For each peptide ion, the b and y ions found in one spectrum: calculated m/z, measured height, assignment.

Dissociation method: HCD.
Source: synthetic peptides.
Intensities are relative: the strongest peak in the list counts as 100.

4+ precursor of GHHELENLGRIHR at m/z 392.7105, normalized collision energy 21
175.119 16 y(1)
195.088 5 b(2)
231.098 8 b(4)(2+)
287.640 24 b(5)(2+)
289.175 3 y(7)(3+)
319.696 24 y(5)(2+)
332.147 8 b(3)
352.162 34 b(6)(2+)
369.884 3 y(9)(3+)
376.238 24 y(6)(2+)
409.183 11 b(7)(2+)
433.259 100 y(7)(2+)
458.585 11 y(11)(3+)
461.189 26 b(4)
465.241 3 b(12)(3+)
465.725 5 b(8)(2+)
497.781 87 y(8)(2+)
504.271 5 y(12)(3+)
554.323 18 y(9)(2+)
574.273 13 b(5)
618.844 5 y(10)(2+)
703.316 3 b(6)

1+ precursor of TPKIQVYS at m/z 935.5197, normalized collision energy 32
199.108 22 b(2)
269.113 5 y(2)
327.203 85 b(3)
368.182 2 y(3)
440.287 100 b(4)
496.240 4 y(4)
568.345 63 b(5)
667.414 99 b(6)
737.419 15 y(6)
830.477 37 b(7)
834.472 11 y(7)

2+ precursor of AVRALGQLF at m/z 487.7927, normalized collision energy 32
166.086 41 y(1)
171.113 1 b(2)
279.170 13 y(2)
327.214 4 b(3)
348.711 3 b(7)(2+)
398.251 3 b(4)
511.335 12 b(5)
568.357 14 b(6)
696.415 100 b(7)
804.473 3 y(7)
809.499 22 b(8)

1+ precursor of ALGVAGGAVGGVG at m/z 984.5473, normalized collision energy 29
175.108 2 y(2)
185.128 3 b(2)
232.129 2 y(3)
242.150 13 b(3)
289.151 7 y(4)
341.218 18 b(4)
388.219 12 y(5)
412.255 18 b(5)
459.256 5 y(6)
469.277 16 b(6)
516.278 7 y(7)
526.298 35 b(7)
573.299 17 y(8)
597.336 100 b(8)
644.336 17 y(9)
696.404 48 b(9)
743.405 2 y(10)
753.425 14 b(10)
800.426 6 y(11)
810.447 26 b(11)
909.515 20 b(12)

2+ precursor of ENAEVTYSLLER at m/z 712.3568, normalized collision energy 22
175.119 8 y(1)
244.093 25 b(2)
304.162 15 y(2)
315.130 20 b(3)
417.246 17 y(3)
444.173 28 b(4)
490.774 2 y(8)(2+)
530.330 11 y(4)
543.241 22 b(5)
555.295 2 y(9)(2+)
590.814 3 y(10)(2+)
617.362 38 y(5)
644.289 6 b(6)
647.836 1 y(11)(2+)
780.425 38 y(6)
807.352 2 b(7)
881.473 100 y(7)
980.541 43 y(8)
1109.584 17 y(9)
1180.621 15 y(10)

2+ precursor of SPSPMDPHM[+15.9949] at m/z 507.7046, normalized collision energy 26
166.053 66 y(1)
185.092 35 b(2)
272.124 22 b(3)
303.112 4 y(2)
323.620 1 y(5)(2+)
372.146 24 y(6)(2+)
400.165 100 y(3)
415.662 27 y(7)(2+)
425.182 3 b(8)(2+)
464.189 14 y(8)(2+)
500.217 2 b(5)
515.192 5 y(4)
615.244 52 b(6)
646.232 8 y(5)
743.285 58 y(6)
830.317 33 y(7)

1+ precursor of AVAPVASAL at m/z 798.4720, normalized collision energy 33
132.102 2 y(1)
171.113 21 b(2)
203.139 15 y(2)
242.150 28 b(3)
290.171 6 y(3)
339.203 81 b(4)
361.208 16 y(4)
438.271 33 b(5)
460.277 3 y(5)
509.308 19 b(6)
557.329 100 y(6)
596.340 15 b(7)
628.366 22 y(7)
667.377 7 b(8)

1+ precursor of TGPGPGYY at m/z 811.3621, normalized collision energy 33
159.076 2 b(2)
182.081 3 y(1)
256.129 3 b(3)
313.151 8 b(4)
345.145 20 y(2)
402.166 4 y(3)
410.203 2 b(5)
467.225 3 b(6)
499.219 84 y(4)
556.240 16 y(5)
630.288 11 b(7)
653.293 100 y(6)
710.314 15 y(7)

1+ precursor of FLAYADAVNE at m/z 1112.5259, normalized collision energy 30
148.060 1 y(1)
261.160 62 b(2)
262.103 27 y(2)
332.197 100 b(3)
361.172 6 y(3)
432.209 2 y(4)
495.260 15 b(4)
547.236 3 y(5)
566.297 12 b(5)
681.324 25 b(6)
752.361 19 b(7)
781.336 1 y(7)
851.430 4 b(8)

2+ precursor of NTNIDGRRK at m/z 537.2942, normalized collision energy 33
147.113 76 y(1)
216.098 100 b(2)
258.672 100 y(4)(2+)
303.214 16 y(2)
330.141 26 b(3)
429.749 16 y(7)(2+)
443.225 14 b(4)
464.241 91 b(8)(2+)
480.273 30 y(8)(2+)
516.336 81 y(4)
558.252 35 b(5)
631.363 11 y(5)
771.374 15 b(7)

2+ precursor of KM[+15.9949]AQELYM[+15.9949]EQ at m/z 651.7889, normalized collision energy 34
147.076 100 y(1)
276.119 23 y(2)
276.138 3 b(2)
302.642 4 b(5)(2+)
347.175 7 b(3)
359.184 5 b(6)(2+)
423.154 43 y(3)
440.715 9 b(7)(2+)
475.233 11 b(4)
514.233 5 b(8)(2+)
586.218 12 y(4)
604.276 34 b(5)
717.360 62 b(6)
880.423 47 b(7)
1027.440 11 y(8)
1156.501 5 b(9)

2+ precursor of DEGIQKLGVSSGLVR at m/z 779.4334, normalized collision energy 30
175.119 8 y(1)
245.077 8 b(2)
302.098 48 b(3)
415.182 20 b(4)
508.317 8 y(10)(2+)
531.325 4 y(5)
543.241 8 b(5)
572.346 12 y(11)(2+)
618.357 24 y(6)
657.399 24 y(13)(2+)
717.425 12 y(7)
721.920 28 y(14)(2+)
774.447 100 y(8)
784.420 28 b(7)
887.531 68 y(9)
1015.626 36 y(10)
1143.684 28 y(11)

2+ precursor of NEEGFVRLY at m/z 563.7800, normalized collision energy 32
182.081 6 y(1)
244.093 41 b(2)
295.165 4 y(2)
373.135 15 b(3)
416.701 1 b(7)(2+)
430.157 3 b(4)
451.266 26 y(3)
550.335 36 y(4)
697.403 18 y(5)
754.425 100 y(6)
832.395 4 b(7)
883.467 89 y(7)
1012.510 5 y(8)

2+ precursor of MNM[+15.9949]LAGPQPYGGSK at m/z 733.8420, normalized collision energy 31
147.113 3 y(1)
234.145 5 y(2)
246.091 28 b(2)
291.166 4 y(3)
348.188 20 y(4)
393.126 46 b(3)
506.210 9 b(4)
511.251 4 y(5)
577.247 6 b(5)
608.304 91 y(6)
611.300 3 y(12)(2+)
634.269 1 b(6)
833.415 35 y(8)
859.380 1 b(8)
890.437 100 y(9)
961.474 72 y(10)
1074.558 29 y(11)
1221.593 4 y(12)